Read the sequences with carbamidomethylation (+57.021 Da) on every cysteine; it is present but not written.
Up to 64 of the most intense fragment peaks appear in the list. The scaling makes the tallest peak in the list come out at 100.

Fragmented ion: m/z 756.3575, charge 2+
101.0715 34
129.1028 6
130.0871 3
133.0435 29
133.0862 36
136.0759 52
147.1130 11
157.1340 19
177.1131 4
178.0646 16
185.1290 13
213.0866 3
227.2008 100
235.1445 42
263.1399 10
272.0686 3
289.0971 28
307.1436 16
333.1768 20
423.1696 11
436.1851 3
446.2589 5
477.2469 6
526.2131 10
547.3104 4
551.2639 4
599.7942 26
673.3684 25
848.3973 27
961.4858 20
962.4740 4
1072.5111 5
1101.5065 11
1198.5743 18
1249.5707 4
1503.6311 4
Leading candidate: YVCQIGEDTIGEK (prob. 99%)
Modified residues: only the fixed ones
Elemental formula: C64H102N16O24S
Matched intensity: 45%
Backbone bonds with an ion: 8 of 12
Source protein: Polymeric immunoglobulin receptor (PIGR, A0A8C0NZ07)
Protein positions: 218-230
Organism: Canis lupus
Measured neutral mass: 1510.700 Da
Residues whose order the peaks leave open: Y1-V2, G6-D8, G11-E12
Fragment annotation: Q immonium = 101.07 | y1-H2O = 129.10 | y1-NH3 = 130.09 | C(cam) immonium = 133.04 | Y immonium = 136.08 | y1 = 147.11 | a2 = 235.14 | b2 = 263.14 | y3 = 333.18 | b3 = 423.17 | y4 = 446.26 | y5 = 547.31 | y8 = 848.40 | y9 = 961.49 | y10-NH3 = 1072.51 | y11 = 1249.57

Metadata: Derived from Canis lupus familiaris. Pooled serum digested with trypsin, optionally ProteoMiner-enriched or SCX-fractionated (100, 200, 400 mM NH4HCO3); iRT peptides added; nanoLC 120 min gradient, Q Exactive Plus DDA Top10. Sample conditions: material: serum; extract: SCX elution 100 mM NH4HCO3. Proteolysis: trypsin.